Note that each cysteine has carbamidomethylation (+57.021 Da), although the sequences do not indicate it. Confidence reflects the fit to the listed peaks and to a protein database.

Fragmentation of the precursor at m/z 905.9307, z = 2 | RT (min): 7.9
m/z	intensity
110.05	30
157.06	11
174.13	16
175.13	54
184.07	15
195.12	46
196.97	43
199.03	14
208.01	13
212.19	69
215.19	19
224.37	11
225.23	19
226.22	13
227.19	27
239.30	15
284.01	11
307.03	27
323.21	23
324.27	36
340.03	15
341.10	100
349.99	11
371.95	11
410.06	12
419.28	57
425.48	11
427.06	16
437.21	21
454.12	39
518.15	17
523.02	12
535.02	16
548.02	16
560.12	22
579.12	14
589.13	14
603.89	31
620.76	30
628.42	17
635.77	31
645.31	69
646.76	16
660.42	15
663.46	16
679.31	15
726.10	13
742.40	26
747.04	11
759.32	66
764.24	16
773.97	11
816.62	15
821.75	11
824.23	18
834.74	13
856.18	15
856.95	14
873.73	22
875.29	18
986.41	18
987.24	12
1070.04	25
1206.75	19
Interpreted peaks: y1 +R = 175.13; y3 +LM = 419.28; y5 +PE = 645.31; y6 +N = 759.32; y8 +LN = 986.41; y10(2+) +HM[Oxidation] = 635.77; y11(2+) +S = 679.31; b2 +NP = 212.19; b3 +E = 341.10; b4 +I = 454.12; y1-H2O = 157.06; b2-NH3 = 195.12; b3-H2O = 323.21; b4-NH3 = 437.21; a2 = 184.07; H immonium = 110.05; y8 M+1 = 987.24
Peptide call: NPEISHM[Oxidation]LNNPELMR [secure]
Modified residues: oxidation on M7
Theoretical neutral mass: 1809.8502 Da
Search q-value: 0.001
Stretches of unproven order: N1-P2, H6-M7, L8-N9, P11-E12, L13-M14

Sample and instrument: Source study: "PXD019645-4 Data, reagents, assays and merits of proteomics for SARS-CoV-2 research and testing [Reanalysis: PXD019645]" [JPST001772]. Spectral libraries for DIA and PRM assays of viral proteins were also generated. Protease used: trypsin. Instrument for these spectra: Orbitrap Fusion Lumos. Fragment m/z values are accurate only to about 0.5.